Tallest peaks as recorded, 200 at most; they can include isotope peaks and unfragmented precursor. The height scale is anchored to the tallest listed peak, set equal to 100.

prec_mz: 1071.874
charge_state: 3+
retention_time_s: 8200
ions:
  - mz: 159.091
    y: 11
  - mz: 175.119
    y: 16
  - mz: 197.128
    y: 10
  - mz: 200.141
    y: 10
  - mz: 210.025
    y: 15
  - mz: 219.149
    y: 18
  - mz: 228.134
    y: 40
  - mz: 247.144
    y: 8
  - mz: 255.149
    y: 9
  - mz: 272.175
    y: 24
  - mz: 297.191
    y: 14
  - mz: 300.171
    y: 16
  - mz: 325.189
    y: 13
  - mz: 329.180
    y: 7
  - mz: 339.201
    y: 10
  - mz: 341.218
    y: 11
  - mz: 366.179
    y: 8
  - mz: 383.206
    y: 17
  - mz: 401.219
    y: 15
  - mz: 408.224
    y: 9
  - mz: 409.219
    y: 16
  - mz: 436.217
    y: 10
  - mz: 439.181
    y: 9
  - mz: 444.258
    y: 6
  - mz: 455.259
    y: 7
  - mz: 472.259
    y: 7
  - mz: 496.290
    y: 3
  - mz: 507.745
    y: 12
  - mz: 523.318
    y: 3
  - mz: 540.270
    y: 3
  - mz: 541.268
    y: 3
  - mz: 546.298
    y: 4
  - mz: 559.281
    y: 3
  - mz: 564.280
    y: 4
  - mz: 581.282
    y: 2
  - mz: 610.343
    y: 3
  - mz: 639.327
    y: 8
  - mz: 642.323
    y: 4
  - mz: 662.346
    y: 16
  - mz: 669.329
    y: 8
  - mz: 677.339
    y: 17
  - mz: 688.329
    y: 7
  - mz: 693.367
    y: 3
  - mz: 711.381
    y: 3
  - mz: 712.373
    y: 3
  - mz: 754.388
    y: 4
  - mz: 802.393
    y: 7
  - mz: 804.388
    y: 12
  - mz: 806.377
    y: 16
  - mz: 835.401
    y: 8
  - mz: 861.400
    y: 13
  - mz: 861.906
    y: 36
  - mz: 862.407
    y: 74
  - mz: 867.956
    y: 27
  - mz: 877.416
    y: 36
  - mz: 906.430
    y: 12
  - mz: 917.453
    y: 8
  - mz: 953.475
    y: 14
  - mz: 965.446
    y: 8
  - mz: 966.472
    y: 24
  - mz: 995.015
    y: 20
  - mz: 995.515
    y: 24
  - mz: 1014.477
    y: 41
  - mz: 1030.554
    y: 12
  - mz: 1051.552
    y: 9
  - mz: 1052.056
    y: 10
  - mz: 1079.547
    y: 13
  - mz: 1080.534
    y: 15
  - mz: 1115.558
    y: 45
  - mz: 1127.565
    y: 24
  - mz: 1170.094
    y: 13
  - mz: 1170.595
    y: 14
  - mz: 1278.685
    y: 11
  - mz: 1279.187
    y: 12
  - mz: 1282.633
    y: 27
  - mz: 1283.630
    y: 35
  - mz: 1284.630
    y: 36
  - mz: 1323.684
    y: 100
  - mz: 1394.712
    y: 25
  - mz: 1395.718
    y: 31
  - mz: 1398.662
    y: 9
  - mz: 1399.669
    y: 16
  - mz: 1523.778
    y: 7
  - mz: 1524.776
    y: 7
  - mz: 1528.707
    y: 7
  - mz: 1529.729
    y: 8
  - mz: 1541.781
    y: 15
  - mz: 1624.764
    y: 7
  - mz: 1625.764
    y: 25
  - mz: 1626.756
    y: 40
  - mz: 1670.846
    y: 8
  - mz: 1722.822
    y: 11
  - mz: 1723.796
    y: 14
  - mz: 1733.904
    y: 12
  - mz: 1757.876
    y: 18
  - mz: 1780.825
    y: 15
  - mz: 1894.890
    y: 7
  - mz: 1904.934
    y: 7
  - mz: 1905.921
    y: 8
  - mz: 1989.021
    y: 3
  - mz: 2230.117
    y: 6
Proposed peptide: WLTLNTQQPGGIFSEFAPVIHAEMTGNVR, probability 0.99
Theoretical neutral mass: 3212.6077 Da | Matched intensity: 41% | Bonds covered: 15 of 28 | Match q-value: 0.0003 | Observed mass: 3212.600 Da | Order not fixed by the main ion series: W1-L2, L4-I12, P18-V19, T25-V28
Assigned peaks: y12+ = 1323.68, y9+ = 1014.48, GGI internal = 228.13, y24-H2O++ = 1284.63, y8+ = 877.42, y13+ isotope = 1395.72, y13+ = 1394.71, y10+ = 1127.57, a2+ = 272.18, y16+ = 1757.88, b3-H2O+ = 383.21, y6+ = 677.34, b2+ = 300.17, y7+ = 806.38, y12++ = 662.35, y1+ = 175.12, b3+ = 401.22, y14+ = 1541.78, y22-H2O++ isotope = 1170.60, y22-H2O++ = 1170.09, PGGI internal = 325.19, y9++ = 507.75, imm(W) = 159.09, y15+ = 1670.85, y17+ = 1904.93, y14-NH3+ = 1524.78, TLN internal = 329.18, y14-H2O+ = 1523.78, y5+ = 546.30, y10++ = 564.28, b6-NH3+ = 712.37, b6-H2O+ = 711.38, b4-H2O+ = 496.29, b5-H2O+ = 610.34

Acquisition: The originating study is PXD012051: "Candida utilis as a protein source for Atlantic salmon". The sample is from Salmo salar. Recorded for this sample: material: blood plasma. Cleavage enzyme: trypsin. Run on Q Exactive.